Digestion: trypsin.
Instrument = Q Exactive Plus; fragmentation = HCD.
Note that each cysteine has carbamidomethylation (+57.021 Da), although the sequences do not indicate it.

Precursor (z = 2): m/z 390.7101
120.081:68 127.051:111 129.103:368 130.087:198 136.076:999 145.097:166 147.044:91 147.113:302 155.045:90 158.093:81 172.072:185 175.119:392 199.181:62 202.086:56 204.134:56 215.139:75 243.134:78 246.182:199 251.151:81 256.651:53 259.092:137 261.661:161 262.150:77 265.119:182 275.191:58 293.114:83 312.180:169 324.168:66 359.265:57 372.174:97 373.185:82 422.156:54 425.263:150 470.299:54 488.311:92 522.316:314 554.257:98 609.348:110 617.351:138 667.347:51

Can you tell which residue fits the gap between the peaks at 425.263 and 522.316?
Here the gap is 97.053, a match for proline (P) with its residue mass of 97.053.

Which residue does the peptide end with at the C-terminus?
Arginine (R).

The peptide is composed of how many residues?
7 amino acid residues.

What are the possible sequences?
GNSPLHR 99%

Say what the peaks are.
y1 175.119
y2 312.180
y3 425.263
y4 522.316
y4++ 261.661
y5 609.348
b2 172.072
y1-NH3 158.093
b2-NH3 155.045

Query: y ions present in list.
y1, y2, y3, y4 and y5.

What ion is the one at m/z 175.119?
It is y1 at m/z 175.119: the last residue (R), charge 1+.

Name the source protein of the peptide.
Polypyrimidine tract-binding protein 2 (PTBP2, Q9UKA9), residues 432 to 438 (shared; other genes: 1).